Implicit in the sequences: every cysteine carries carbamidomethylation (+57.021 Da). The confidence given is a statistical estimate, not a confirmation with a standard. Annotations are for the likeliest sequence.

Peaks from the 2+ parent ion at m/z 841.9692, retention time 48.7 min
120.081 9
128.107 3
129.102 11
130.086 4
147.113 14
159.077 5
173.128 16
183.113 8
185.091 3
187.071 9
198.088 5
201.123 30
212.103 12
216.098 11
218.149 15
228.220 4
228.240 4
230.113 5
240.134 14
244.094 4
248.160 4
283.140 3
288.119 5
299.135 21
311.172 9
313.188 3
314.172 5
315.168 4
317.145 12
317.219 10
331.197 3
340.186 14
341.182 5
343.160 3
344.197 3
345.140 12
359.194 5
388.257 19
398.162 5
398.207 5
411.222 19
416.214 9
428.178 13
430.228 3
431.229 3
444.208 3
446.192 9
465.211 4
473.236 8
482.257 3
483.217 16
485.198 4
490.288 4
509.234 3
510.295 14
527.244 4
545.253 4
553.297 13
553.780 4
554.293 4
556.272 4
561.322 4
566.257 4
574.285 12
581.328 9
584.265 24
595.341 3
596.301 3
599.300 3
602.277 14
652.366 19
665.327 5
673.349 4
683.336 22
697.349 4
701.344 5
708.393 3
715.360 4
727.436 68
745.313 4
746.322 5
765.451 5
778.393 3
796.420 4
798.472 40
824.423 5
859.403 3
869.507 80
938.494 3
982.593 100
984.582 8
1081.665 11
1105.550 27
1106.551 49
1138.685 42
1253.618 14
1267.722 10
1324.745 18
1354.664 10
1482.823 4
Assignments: y1 +K at 147.113 | y2 +A at 218.149 | y3 +V at 317.219 | y4 +A at 388.257 | y7 +PLE at 727.436 | y8 +A at 798.472 | y9 +A at 869.507 | y10 +I at 982.593 | y11 +V at 1081.665 | y12 +G at 1138.685 | y13 +E at 1267.722 | y14 +G at 1324.745 | y16 +GT at 1482.823 | b2 +VT at 201.123 | b4 +GT at 359.194 | b5 +G at 416.214 | b6 +E at 545.253 | b7 +G at 602.277 | b8 +V at 701.344 | y1-H2O at 129.102 | y1-NH3 at 130.086 | b2-H2O at 183.113 | b3-H2O at 240.134 | b4-H2O at 341.182 | b5-H2O at 398.207 | b6-H2O at 527.244 | b7-H2O at 584.265 | b8-H2O at 683.336 | b9-H2O at 796.420 | b11-H2O at 938.494 | a2 at 173.128 | a4 at 331.197 | a7 at 574.285 | a8 at 673.349 | int. TG at 159.077 | int. GE at 187.071 | int. GTG-H2O at 198.088 | int. GTG at 216.098 | int. GEG at 244.094 | int. TGE at 288.119 | int. LEA at 314.172 | int. TGTG at 317.145 | int. PLE at 340.186 | int. GEGV at 343.160 | int. GTGE at 345.140 | int. APLE at 411.222 | int. PLEAV at 510.295 | int. PLEAVA at 581.328
Interpretation: VTGTGEGVIAAPLEAVAK
Estimated probability: 99%
Formula: C74H127N19O25
Monoisotopic mass: 1681.9251 Da
Intensity explained: 67%
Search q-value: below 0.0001
Source protein: Competence/damage-inducible protein CinA (CCNA_02756, A0A0H3CBF9)
Location: 176-193
Taxon: Caulobacter vibrioides
Residues the ladder does not order: V1-T2, G3-T4, P12-E14

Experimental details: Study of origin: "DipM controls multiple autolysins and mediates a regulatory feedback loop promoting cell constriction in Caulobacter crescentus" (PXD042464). Sample species: Caulobacter vibrioides. Sample details: strain: NA1000 derivative; material: cells; extract: anti-FLAG co-immunoprecipitation after formaldehyde crosslinking. The digest was prepared with trypsin. The peptide ions were fragmented by HCD; the mass spectrometer was Q Exactive Plus.